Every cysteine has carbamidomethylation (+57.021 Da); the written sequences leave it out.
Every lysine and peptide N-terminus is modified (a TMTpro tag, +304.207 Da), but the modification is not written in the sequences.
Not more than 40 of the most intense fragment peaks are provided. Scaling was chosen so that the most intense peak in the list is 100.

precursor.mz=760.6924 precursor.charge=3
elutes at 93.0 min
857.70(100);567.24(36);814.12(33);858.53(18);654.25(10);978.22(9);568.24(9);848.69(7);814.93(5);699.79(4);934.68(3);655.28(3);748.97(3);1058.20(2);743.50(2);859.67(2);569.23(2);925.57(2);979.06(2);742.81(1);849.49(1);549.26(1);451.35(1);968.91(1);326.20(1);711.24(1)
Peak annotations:
ion	m/z
y5	567.24
y6 +S	654.25
b10²⁺	814.12
b11²⁺ +S	857.70
b13²⁺ +PG	934.68
b14²⁺ +S	978.22
b15²⁺ +C	1058.20
b11-H2O²⁺	848.69
y5 isotope	568.24
y6 isotope	655.28
Proposed peptide: DQELYFFHELSPGSCF (confidence 0.90)
PTMs: only the fixed ones
Chemical formula: C99[13C]7H147N21[15N]2O31S
Calculated monoisotopic mass: 2279.0530 Da
Precursor error: +1.1 ppm
Explained intensity: 82%
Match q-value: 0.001
From protein: Threonine--tRNA ligase 1, cytoplasmic (TARS1, P26639)
Organism: Homo sapiens

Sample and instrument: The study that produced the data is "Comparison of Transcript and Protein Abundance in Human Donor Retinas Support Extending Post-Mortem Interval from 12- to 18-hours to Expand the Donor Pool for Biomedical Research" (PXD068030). Sampled organism(s): Homo sapiens. Recorded for this sample: material: retina (macular punch inferior to fovea); mixed in multiplex: post-mortem interval 12 h and 18 h, 7 donors; fraction: high pH fraction 23% acetonitrile. Proteins were digested with trypsin. MS instrument: Orbitrap Eclipse | fragmentation: CID. MS2 resolution: low (0.5 m/z tolerance).